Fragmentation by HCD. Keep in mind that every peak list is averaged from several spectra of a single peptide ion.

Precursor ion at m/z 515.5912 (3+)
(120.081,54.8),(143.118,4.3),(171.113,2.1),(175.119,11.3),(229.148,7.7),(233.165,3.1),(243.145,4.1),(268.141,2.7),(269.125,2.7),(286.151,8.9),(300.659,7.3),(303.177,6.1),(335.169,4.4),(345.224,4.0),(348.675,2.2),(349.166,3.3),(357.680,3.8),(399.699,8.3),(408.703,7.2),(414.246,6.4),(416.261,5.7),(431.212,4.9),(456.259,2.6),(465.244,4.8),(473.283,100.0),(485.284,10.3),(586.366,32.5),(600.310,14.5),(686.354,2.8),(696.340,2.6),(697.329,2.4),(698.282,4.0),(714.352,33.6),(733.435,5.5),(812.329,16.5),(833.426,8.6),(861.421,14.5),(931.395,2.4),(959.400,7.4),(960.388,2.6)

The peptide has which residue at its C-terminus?
R, arginine.

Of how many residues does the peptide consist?
A total of 12 residues.

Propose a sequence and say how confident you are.
(itraq4)-SLS(ph)ADNFIGIQR
Probability correct: 0.90
Alternative assignments: (itraq4)-S(ph)LSADNFIGIQR 0.05
Positional isomers that this scan does not fully resolve.

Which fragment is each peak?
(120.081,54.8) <F immonium>,(143.118,4.3) <int. IG-CO>,(171.113,2.1) <int. IG>,(175.119,11.3) <y1+>,(229.148,7.7) <unassigned>,(233.165,3.1) <unassigned>,(243.145,4.1) <unassigned>,(268.141,2.7) <unassigned>,(269.125,2.7) <unassigned>,(286.151,8.9) <y2-NH3+>,(300.659,7.3) <unassigned>,(303.177,6.1) <y2+>,(335.169,4.4) <unassigned>,(345.224,4.0) <b2+>,(348.675,2.2) <unassigned>,(349.166,3.3) <unassigned>,(357.680,3.8) <unassigned>,(399.699,8.3) <unassigned>,(408.703,7.2) <unassigned>,(414.246,6.4) <b3-H3PO4+>,(416.261,5.7) <y3+>,(431.212,4.9) <unassigned>,(456.259,2.6) <y4-NH3+>,(465.244,4.8) <unassigned>,(473.283,100.0) <y4+>,(485.284,10.3) <b4-H3PO4+>,(586.366,32.5) <y5+>,(600.310,14.5) <b5-H3PO4+>,(686.354,2.8) <unassigned>,(696.340,2.6) <unassigned>,(697.329,2.4) <unassigned>,(698.282,4.0) <b5+>,(714.352,33.6) <b6-H3PO4+>,(733.435,5.5) <y6+>,(812.329,16.5) <b6+>,(833.426,8.6) <unassigned>,(861.421,14.5) <b7-H3PO4+>,(931.395,2.4) <a7+>,(959.400,7.4) <b7+>,(960.388,2.6) <b7+ isotope>

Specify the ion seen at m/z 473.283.
m/z: 473.283 | Ion: y4+ | Description: the last 4 residues (GIQR), charge 1+

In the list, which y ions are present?
y1, y2, y3, y4, y5 and y6.

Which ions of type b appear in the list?
b2, b5, b6 and b7.

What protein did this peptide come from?
Cyclin-Y-like protein 1 (Ccnyl1, D3YUJ3), residues 350 to 361.